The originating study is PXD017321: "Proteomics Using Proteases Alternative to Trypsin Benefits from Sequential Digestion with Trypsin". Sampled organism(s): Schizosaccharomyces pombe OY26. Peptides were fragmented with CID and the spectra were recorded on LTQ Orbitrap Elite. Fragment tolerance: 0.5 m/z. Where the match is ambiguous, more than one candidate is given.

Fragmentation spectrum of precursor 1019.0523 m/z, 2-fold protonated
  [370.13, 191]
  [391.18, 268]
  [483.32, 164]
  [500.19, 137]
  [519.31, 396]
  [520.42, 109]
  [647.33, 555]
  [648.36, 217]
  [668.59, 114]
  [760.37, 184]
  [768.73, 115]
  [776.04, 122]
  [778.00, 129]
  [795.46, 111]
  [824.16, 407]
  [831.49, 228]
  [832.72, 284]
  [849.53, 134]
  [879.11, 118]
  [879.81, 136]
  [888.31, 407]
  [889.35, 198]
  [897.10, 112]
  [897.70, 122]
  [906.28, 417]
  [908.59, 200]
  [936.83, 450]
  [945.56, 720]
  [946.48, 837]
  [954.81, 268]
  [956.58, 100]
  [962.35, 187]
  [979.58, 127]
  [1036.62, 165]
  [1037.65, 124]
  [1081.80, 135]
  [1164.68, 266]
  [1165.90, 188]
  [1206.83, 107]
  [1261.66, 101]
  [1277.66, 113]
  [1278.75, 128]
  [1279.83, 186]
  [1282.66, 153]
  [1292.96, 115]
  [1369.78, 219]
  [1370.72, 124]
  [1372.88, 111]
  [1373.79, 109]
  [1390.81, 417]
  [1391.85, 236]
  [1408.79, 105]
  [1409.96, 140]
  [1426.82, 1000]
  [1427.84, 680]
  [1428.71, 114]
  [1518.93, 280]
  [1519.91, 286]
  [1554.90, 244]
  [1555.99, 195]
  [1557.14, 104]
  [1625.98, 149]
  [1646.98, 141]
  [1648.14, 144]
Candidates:
1. IINAAKGSSNSYAIKKKDE | 99%
Formula: C88H149N25O30
Precursor mass error: -0.1 ppm
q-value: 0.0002
Order not shown by the fragments: N3-A4, S9-N10, S11-Y12
Matched peaks: [(391.18, "y3"), (519.31, "y4"), (647.33, "y5"), (831.49, "y7"), (1081.80, "y9"), (1282.66, "y11"), (1369.78, "y12"), (1426.82, "y13"), (1554.90, "y14"), (778.00, "y14^2"), (1625.98, "y15"), (906.28, "y17^2"), (483.32, "b5"), (668.59, "b7"), (956.58, "b10"), (1277.66, "b13"), (1390.81, "b14"), (1518.93, "b15"), (1646.98, "b16"), (824.16, "b16^2"), (888.31, "b17^2"), (945.56, "b18^2"), (1408.79, "y13-H2O"), (1372.88, "b14-H2O"), (520.42, "y4 M+1"), (648.36, "y5 M+1"), (1370.72, "y12 M+1"), (1391.85, "b14 M+1"), (1427.84, "y13 M+1"), (1519.91, "b15 M+1"), (1555.99, "y14 M+1"), (1648.14, "b16 M+1")]